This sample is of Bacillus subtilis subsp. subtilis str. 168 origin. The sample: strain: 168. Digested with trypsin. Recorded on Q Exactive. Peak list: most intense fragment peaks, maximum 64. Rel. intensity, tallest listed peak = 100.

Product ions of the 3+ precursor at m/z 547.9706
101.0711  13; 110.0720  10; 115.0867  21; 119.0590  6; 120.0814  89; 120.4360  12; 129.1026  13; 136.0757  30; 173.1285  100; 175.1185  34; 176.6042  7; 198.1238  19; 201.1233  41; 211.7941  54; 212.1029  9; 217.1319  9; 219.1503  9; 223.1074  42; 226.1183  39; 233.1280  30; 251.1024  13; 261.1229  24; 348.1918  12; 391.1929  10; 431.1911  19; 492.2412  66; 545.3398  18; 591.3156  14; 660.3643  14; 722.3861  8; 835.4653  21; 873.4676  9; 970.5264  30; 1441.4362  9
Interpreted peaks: y1 +R = 175.12, y5 = 545.34, y6 +D = 660.36, y8 +NV = 873.47, y9 +P = 970.53, b2 +TV = 201.12, b3 +F = 348.19, a2 = 173.13, PQ-CO internal = 198.12, PN internal = 212.10, PQ internal = 226.12, imm Q = 101.07, imm F = 120.08
Putative peptide: TVFVPQPNVDSAVIR 0.99
Theoretical neutral mass: 1640.8886 Da
Precursor error: +0.8 ppm
Explained intensity: 50%
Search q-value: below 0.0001
Source protein: Ribosomal RNA small subunit methyltransferase A (rsmA, P37468)
Measured neutral mass: 1640.890 Da
Residues the ladder does not order: T1-V2, V4-Q6, N8-V9, S11-I14